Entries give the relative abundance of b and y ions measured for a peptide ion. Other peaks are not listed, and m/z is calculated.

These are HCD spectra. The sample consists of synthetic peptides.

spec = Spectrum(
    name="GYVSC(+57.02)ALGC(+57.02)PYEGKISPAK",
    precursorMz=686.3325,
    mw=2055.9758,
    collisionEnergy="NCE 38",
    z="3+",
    msms={147.1128: (187, "y1"), 218.1499: (97, "y2"), 221.0921: (879, "b2"), 315.2027: (432, "y3"), 320.1605: (146, "b3"), 402.2347: (382, "y4"), 407.1925: (56, "b4"), 515.3188: (108, "y5"), 545.3006: (394, "y10^2"), 625.3159: (91, "y11^2"), 643.4138: (60, "y6"), 653.8267: (78, "y12^2"), 700.4352: (357, "y7"), 710.3687: (32, "y13^2"), 829.4778: (270, "y8"), 992.5411: (193, "y9"), 1089.5939: (999, "y10"), 1249.6245: (111, "y11"), 1306.6460: (263, "y12"), 1419.7301: (34, "y13")}
)

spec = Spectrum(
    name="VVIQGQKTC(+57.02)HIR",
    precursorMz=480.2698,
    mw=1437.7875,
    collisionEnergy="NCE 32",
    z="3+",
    msms={175.1190: (149, "y1"), 199.1441: (374, "b2"), 288.2030: (69, "y2"), 312.2282: (21, "b3"), 343.6738: (12, "y5^2"), 407.7213: (82, "y6^2"), 425.2619: (59, "y3"), 471.7505: (35, "y7^2"), 500.2613: (539, "y8^2"), 564.2905: (344, "y9^2"), 585.2926: (133, "y4"), 620.8326: (999, "y10^2"), 670.3668: (293, "y11^2"), 686.3403: (304, "y5"), 814.4352: (171, "y6"), 942.4938: (45, "y7"), 999.5153: (303, "y8"), 1127.5739: (35, "y9")}
)

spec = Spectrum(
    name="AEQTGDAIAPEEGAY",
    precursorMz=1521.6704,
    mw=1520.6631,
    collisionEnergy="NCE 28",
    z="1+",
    msms={201.0870: (11, "b2"), 329.1456: (26, "b3"), 430.1932: (20, "b4"), 439.1823: (40, "y4"), 487.2147: (10, "b5"), 602.2416: (54, "b6"), 665.2777: (999, "y6"), 673.2787: (174, "b7"), 736.3148: (644, "y7"), 786.3629: (246, "b8"), 849.3989: (50, "y8"), 857.4000: (380, "b9"), 920.4360: (27, "y9"), 1083.4952: (17, "b11"), 1092.4844: (12, "y11"), 1193.5321: (17, "y12"), 1212.5378: (36, "b12"), 1269.5593: (21, "b13"), 1340.5964: (46, "b14")}
)